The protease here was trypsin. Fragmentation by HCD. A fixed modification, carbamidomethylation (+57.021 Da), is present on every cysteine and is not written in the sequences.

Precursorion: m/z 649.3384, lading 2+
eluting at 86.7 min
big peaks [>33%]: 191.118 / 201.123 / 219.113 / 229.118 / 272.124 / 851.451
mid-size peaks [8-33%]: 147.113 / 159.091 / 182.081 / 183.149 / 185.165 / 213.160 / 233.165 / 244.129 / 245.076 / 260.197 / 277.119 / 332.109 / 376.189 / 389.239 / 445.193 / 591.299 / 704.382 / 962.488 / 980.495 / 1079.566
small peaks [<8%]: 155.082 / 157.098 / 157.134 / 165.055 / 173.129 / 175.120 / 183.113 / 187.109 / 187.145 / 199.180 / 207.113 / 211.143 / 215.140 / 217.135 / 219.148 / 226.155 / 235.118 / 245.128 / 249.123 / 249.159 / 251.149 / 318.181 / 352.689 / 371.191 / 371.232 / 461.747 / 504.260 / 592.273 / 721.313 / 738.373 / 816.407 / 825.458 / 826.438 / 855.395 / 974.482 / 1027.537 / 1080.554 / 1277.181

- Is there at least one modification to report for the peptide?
  No, none to report.

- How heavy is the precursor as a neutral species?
  1296.662 Da, calculated as (m/z − 1.00728) × 2.

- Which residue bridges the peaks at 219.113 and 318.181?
  Difference 99.068, in line with valine (V) (residue mass 99.068).

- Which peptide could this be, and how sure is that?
  AFVEFLSDEIK (prob. 0.99)

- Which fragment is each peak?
  m/z 147.113: y1
m/z 173.129: int. LS-CO
m/z 183.113: int. LS-H2O
m/z 191.118: a2
m/z 201.123: int. LS
m/z 219.113: b2
m/z 229.118: int. VE
m/z 245.076: int. DE
m/z 249.123: int. EF-CO
m/z 260.197: y2
m/z 277.119: int. EF
m/z 318.181: b3
m/z 332.109: int. SDE
m/z 371.232: y3-H2O
m/z 376.189: int. FVE
m/z 389.239: y3
m/z 445.193: int. LSDE
m/z 591.299: y5
m/z 704.382: y6
m/z 851.451: y7
m/z 962.488: y8-H2O
m/z 980.495: y8
m/z 1079.566: y9

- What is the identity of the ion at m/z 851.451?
  That peak, m/z 851.451, is y7: the last 7 residues (FLSDEIK), charge 1+.